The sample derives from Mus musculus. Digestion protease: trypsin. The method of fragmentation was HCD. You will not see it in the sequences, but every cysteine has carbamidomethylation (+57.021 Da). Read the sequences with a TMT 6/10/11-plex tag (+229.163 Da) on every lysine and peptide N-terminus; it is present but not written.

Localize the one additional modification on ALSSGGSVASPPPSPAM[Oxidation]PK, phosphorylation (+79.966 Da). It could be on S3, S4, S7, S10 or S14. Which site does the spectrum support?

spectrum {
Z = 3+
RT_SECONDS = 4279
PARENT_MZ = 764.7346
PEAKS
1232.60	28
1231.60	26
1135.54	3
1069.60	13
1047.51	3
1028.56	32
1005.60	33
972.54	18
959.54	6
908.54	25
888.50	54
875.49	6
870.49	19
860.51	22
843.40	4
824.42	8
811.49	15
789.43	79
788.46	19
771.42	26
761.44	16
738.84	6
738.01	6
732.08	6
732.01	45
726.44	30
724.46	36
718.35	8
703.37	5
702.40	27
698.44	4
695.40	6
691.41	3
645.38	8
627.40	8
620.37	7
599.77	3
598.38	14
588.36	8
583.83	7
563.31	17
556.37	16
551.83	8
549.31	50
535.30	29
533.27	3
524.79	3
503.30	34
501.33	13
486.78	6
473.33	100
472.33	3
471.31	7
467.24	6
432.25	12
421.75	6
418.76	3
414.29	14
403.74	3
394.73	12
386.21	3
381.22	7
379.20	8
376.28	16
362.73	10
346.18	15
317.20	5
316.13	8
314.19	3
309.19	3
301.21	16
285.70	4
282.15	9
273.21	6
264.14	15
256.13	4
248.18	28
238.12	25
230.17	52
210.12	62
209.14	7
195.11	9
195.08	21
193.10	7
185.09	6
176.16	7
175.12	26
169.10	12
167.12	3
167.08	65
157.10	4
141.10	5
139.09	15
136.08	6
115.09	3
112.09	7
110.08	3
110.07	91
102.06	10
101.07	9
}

The modified residue is S10: ALSSGGSVAS[Phospho]PPPSPAM[Oxidation]PK. For b7 at 789.43, b8 at 888.50 and b9 at 959.54, S10 gives a match and placement on S7 gives none. A modification at S10 accounts for y8++ at 535.30, y7 at 972.54 and y8 at 1069.60, whereas one at S14 does not. The observation of b6 at 702.40, b7 at 789.43 and b8 at 888.50 is consistent with S10 and inconsistent with S4.

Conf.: very strong
Assigned peaks: y2 (473.33), b7 (789.43), b8 (888.50), cleaved tag (230.17), y5-CH4SO (724.46), y8-CH4SO++ (503.30), y8-CH4SO (1005.60), b10-H3PO4 (1028.56), y8++ (535.30), b6 (702.40), b7-H2O (771.42), y7-CH4SO (908.54), internal SPA-H2O (238.12), a8 (860.51), b8-H2O (870.49), y5 (788.46), y7 (972.54), y1 (376.28), a7 (761.44), y3-CH4SO (556.37), b1 (301.21), y6-CH4SO (811.49), internal PPS-H2O (264.14), b2 (414.29), y8 (1069.60), b3 (501.33), y5++ (394.73), y5-CH4SO++ (362.73), internal PPS (282.15), b5 (645.38), internal PAM[Oxidation] (316.13), y14++ (824.42), y9-CH4SO++ (551.83), b4 (588.36), y4-CH4SO (627.40), internal PPPS (379.20), y9++ (583.83), y3 (620.37), b9 (959.54), y7++ (486.78), a1 (273.21), y6 (875.49), precursor-H3PO4+++ (732.08), internal SPA (256.13), y5-NH3++ (386.21), y4 (691.41)